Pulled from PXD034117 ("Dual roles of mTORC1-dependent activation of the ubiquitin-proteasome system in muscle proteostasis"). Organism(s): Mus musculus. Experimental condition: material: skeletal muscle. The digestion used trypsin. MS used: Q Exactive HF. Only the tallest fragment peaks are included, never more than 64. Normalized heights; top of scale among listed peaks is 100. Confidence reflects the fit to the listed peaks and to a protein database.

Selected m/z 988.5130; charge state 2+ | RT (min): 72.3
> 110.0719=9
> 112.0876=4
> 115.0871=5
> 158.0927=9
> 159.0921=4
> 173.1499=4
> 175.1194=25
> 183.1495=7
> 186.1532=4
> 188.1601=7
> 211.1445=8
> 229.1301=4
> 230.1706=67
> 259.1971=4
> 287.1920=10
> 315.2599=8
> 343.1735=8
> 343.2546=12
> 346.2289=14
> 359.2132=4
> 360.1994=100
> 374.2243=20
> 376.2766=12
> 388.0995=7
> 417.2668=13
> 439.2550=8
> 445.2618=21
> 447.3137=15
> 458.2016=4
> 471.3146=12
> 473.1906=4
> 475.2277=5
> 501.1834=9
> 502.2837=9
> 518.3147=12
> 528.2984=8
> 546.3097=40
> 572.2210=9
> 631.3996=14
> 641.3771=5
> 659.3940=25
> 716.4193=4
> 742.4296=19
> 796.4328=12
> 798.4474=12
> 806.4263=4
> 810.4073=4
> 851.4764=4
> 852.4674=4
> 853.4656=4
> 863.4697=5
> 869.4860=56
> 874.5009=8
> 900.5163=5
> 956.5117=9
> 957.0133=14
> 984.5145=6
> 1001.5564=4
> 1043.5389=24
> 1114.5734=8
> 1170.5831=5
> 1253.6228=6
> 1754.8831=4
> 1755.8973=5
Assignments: 175.1194 [y1 +R], 360.1994 [y4 +GGA], 475.2277 [y5 +D], 798.4474 [y8 +PLL], 869.4860 [y9 +A], 984.5145 [y10 +D], 1170.5831 [y11 +W], 287.1920 [b1 +(+229.16)-G], 374.2243 [b2 +S], 445.2618 [b3 +A], 546.3097 [b4 +T], 659.3940 [b5 +L], 806.4263 [b6 +M(+15.99)], 158.0927 [y1-NH3], 229.1301 [y2-NH3], 343.1735 [y4-NH3], 458.2016 [y5-NH3], 851.4764 [y9-H2O], 852.4674 [y9-NH3], 1253.6228 [y12-CH4SO], 528.2984 [b4-H2O], 641.3771 [b5-H2O], 742.4296 [b6-CH4SO], 1043.5389 [b8-CH4SO], 1114.5734 [b9-CH4SO], 259.1971 [a1], 346.2289 [a2], 417.2668 [a3], 518.3147 [a4], 631.3996 [a5], 956.5117 [parent-CH4SO(2+)], 183.1495 [internal PL-CO], 211.1445 [internal PL], 439.2550 [internal PLLD], 112.0876 [R-NH3 immonium], 159.0921 [W immonium], 230.1706 [intact tag], 957.0133 [parent-CH4SO(2+) isotope]
Leading candidate: (+229.16)-GSATLM(+15.99)WDAPLLDGGAR (confidence 99%)
Mods: a TMT 6/10/11-plex tag on the N-terminus and oxidation on M6; Monoisotopic mass: 1975.0036 Da; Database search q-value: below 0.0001; Residues whose order the peaks leave open: P10-L12, G14-A16